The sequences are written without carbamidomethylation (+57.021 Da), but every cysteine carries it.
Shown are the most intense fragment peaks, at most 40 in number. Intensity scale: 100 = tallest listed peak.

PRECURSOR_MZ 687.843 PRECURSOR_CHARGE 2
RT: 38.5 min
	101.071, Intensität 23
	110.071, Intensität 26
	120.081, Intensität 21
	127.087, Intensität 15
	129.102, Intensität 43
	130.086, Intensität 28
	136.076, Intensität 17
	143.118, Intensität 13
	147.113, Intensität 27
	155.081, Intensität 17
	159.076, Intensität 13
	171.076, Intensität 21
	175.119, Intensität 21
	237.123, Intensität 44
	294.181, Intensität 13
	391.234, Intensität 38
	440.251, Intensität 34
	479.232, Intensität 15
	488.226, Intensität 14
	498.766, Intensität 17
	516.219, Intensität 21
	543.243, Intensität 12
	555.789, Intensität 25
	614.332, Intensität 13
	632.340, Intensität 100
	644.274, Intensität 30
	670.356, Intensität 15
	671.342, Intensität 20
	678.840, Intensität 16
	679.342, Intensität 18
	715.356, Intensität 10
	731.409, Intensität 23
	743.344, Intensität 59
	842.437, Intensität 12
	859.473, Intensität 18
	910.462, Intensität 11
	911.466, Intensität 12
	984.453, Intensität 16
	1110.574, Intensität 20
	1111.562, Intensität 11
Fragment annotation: 147.113 [y1]; 294.181 [y2]; 391.234 [y3]; 632.340 [y6]; 731.409 [y7]; 859.473 [y8]; 498.766 [y9(2+)]; 1110.574 [y11]; 555.789 [y11(2+)]; 516.219 [b5]; 644.274 [b6]; 743.344 [b7]; 984.453 [b10]; 129.102 [y1-18]; 130.086 [y1-17]; 614.332 [y6-18]; 842.437 [y8-17]; 237.123 [a2]; 488.226 [a5]; 715.356 [a7]; 678.840 [p-18(2+)]; 127.087 [int(PG-28)]; 155.081 [int(PG)]; 101.071 [Q immonium]; 110.071 [H immonium]; 120.081 [F immonium]; 136.076 [Y immonium]; 679.342 [p-18(2+)+i]
Putative peptide: TYGGHQVPGSPFK
Match confidence: near certain, 99%
Modifications: none
Calculated mass: 1373.6728 Da
Backbone bonds with an ion: 8 of 12
From protein: Filamin-A (FLNA, P21333)
Residues: 1427-1439
Species: Homo sapiens

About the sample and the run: Organism: Homo sapiens. The sample: material: lung tissue; clinical group: adjacent non-malignant lung tissue; method: nanoLC-MS/MS, Q Exactive Plus, data-dependent, label-free. Peptide fragmentation: HCD.